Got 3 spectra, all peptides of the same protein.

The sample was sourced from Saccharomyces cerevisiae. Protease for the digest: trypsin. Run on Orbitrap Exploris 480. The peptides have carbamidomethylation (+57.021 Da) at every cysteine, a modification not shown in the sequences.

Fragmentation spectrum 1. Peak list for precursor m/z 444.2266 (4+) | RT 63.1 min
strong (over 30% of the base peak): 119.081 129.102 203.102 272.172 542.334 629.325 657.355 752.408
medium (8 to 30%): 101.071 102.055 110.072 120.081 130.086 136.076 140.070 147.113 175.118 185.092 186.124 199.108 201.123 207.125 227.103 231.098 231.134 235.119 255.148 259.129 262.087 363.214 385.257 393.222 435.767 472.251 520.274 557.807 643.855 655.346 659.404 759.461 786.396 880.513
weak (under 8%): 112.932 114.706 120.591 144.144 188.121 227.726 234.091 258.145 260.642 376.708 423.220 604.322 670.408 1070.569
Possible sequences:
1. TCPETAPHKPYVAFR [90%]
Ions assigned:
mz,ion
175.118,y1
393.222,y3
655.346,y5
752.408,y6
376.708,y6(2+)
880.513,y7
557.807,y9(2+)
643.855,y11(2+)
262.087,b2
234.091,a2
102.055,immonium E
110.072,immonium H
120.081,immonium F
136.076,immonium Y

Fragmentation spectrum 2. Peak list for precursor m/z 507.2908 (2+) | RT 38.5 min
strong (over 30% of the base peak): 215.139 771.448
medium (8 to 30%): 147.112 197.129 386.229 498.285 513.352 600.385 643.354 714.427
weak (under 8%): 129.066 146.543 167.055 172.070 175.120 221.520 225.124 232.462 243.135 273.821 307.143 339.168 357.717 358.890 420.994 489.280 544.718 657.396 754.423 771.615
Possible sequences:
1. EIGGGSPIRK [99%]
Ions assigned:
mz,ion
147.112,y1
513.352,y4
600.385,y5
714.427,y7
357.717,y7(2+)
771.448,y8
386.229,y8(2+)
243.135,b2
754.423,y8-17
225.124,b2-18
339.168,b4-18
215.139,a2
498.285,parent-18(2+)

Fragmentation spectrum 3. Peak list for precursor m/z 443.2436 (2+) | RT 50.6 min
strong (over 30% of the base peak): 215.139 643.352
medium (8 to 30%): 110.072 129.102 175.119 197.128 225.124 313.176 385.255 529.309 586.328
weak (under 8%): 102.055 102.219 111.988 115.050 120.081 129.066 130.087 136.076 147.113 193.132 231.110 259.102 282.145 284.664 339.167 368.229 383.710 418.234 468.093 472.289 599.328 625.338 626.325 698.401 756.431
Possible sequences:
1. EIGGGSPIR [99%]
Ions assigned:
mz,ion
175.119,y1
385.255,y3
472.289,y4
529.309,y5
586.328,y6
643.352,y7
756.431,y8
368.229,y3-17
284.664,y6-18(2+)
625.338,y7-18
626.325,y7-17
313.176,y7-18(2+)
225.124,b2-18
282.145,b3-18
339.167,b4-18
102.055,a1
215.139,a2
115.050,internal-GG
259.102,internal-GGGS

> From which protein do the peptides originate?
Ferrochelatase, mitochondrial (HEM15, P16622).

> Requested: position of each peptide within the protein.
EIGGGSPIR (97-105), EIGGGSPIRK (97-106), TCPETAPHKPYVAFR (122-136).

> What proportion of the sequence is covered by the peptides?
Residue count: 25 covered of 393 total (6%).